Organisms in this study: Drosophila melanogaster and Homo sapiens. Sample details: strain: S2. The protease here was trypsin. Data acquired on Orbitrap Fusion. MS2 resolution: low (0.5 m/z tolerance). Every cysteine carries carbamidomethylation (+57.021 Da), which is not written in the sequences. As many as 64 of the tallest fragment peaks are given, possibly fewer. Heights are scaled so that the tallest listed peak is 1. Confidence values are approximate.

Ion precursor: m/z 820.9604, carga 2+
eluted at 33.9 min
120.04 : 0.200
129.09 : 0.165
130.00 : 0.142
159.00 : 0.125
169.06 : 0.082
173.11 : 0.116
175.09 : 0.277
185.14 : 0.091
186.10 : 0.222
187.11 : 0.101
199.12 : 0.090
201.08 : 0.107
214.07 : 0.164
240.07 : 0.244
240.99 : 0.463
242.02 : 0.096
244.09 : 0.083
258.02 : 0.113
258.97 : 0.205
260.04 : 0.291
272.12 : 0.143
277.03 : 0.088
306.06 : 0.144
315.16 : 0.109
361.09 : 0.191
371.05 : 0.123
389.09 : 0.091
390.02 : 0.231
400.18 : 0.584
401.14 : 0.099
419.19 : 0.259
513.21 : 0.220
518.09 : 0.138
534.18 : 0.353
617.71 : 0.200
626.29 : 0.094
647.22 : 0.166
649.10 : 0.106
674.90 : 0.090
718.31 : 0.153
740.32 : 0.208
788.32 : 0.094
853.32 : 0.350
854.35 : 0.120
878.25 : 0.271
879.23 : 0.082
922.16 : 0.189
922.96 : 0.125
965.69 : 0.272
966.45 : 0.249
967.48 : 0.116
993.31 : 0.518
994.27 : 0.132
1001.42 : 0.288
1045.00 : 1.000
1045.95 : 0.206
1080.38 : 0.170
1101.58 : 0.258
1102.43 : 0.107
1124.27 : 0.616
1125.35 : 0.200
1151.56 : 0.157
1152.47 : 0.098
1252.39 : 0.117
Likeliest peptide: NVFEANILNLLPQR (very strong, 99%)
Mods: none | Error: +1.0 ppm | Explained intensity: 26% | Species: Drosophila melanogaster | Measured neutral mass: 1639.906 Da
Peak annotations: Imm-F 120.04 | y1+ 175.09 | a2+ 186.10 | b2+ 214.07 | b3+ 361.09 | y3+ 400.18 | y3+ M+1 401.14 | y4+ 513.21 | y5+ 626.29 | a6+ 647.22 | y6+ 740.32 | b7+ 788.32 | y7+ 853.32 | y7+ M+1 854.35 | y9+ 1080.38 | y10+ 1151.56 | y10+ M+1 1152.47